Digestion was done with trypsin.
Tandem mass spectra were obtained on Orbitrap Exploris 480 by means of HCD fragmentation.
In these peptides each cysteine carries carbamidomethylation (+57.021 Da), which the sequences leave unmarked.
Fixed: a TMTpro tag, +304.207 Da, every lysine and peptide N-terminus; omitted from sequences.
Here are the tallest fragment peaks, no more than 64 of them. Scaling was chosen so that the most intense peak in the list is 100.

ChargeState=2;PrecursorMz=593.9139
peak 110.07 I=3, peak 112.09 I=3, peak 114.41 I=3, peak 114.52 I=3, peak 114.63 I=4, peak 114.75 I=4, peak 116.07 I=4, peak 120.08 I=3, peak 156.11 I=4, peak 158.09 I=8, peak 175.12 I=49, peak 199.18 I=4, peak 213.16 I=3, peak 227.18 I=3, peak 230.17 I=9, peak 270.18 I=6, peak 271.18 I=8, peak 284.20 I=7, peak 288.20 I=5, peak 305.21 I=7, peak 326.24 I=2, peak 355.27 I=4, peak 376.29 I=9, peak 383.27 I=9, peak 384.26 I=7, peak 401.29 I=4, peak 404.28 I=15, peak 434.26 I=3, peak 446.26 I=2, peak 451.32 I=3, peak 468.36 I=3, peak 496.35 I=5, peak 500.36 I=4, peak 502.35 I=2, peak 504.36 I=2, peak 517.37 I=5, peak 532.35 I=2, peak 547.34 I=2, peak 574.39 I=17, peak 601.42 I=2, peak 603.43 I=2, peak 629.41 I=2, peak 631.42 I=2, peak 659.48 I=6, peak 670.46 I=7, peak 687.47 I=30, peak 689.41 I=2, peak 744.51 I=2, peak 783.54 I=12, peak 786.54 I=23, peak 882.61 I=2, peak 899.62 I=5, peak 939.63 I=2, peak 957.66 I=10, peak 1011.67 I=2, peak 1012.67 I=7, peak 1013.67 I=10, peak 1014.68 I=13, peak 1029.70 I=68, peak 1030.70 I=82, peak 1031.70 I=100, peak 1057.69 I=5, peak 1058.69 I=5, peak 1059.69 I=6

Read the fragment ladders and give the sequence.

Converting the precursor at m/z 593.9139 (2+) to neutral mass gives 1185.813 Da.

Reading from the C-terminal end, the y series starts at water plus a proton (19.018):
y1 175.12: +156.10 = R
y2 288.20: +113.08 = L/I
y3 401.29: +113.09 = L/I
y4 500.36: +99.07 = V
y6 670.46: +170.10 = possibly A + V, or G + L/I
y7 783.54: +113.08 = L/I
Going from the last y ion to the whole peptide (MH+): 403.28 = V with the terminal +304.21

b ions: N-terminus first, starting mass one proton (1.007):
b1 404.28: +403.27 = V with the terminal +304.21
b2 517.37: +113.09 = L/I
b3 574.39: +57.02 = G
b4 687.47: +113.08 = L/I
b5 786.54: +99.07 = V
b6 899.62: +113.08 = L/I
Spacing between the final b ion and MH+ minus water: 269.19 = possibly L/I + R

Sequence matched: VLGLVLLR (theoretical mass 1185.813 Da). Note that the steps do not separate L from I.

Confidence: secure, 99%
Fragment matches: y1 (175.12); y2 (288.20); y3 (401.29); y4 (500.36); y6 (670.46); y7 (783.54); b1 (404.28); b2 (517.37); b3 (574.39); b4 (687.47); b5 (786.54); b6 (899.62); y1-NH3 (158.09); y2-NH3 (271.18); y3-NH3 (384.26); a1 (376.29); a4 (659.48); int(GLV) (270.18); int(LGL) (284.20); int(LVL) (326.24); int(LGLV) (383.27); Imm-R-NH3 (112.09); cleaved tag (305.21)